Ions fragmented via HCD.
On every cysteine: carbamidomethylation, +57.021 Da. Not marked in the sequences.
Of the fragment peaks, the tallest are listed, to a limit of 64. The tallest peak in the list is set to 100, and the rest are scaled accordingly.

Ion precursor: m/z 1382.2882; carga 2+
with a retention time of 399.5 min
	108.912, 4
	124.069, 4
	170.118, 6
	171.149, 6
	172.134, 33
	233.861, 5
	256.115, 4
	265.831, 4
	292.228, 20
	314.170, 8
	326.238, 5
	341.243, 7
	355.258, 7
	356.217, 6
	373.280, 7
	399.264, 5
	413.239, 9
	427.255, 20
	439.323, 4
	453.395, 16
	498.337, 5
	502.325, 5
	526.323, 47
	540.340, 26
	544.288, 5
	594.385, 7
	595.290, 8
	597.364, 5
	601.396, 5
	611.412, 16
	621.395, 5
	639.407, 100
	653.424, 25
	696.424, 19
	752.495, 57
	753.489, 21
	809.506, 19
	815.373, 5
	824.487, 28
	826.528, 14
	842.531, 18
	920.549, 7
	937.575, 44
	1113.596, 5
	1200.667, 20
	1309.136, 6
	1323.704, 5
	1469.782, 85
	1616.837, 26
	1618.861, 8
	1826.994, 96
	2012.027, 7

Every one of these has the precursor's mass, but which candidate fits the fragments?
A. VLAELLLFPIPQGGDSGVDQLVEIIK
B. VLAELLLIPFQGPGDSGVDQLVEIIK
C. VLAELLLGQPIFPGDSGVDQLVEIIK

C = VLAELLLGQPIFPGDSGVDQLVEIIK. The matched b and y ions number 9 for A, 10 for B and 14 for C.

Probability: 0.99
Interpreted peaks: 373.280 y3, 502.325 y4, 601.396 y5, 842.531 y7, 1200.667 y11, 1469.782 y14, 1616.837 y15, 1826.994 y17, 413.239 b4, 526.323 b5, 639.407 b6, 752.495 b7, 809.506 b8, 937.575 b9, 621.395 b6-H2O, 920.549 b9-NH3, 611.412 a6, 314.170 internal-LAE, 356.217 internal-ELL, 427.255 internal-LAEL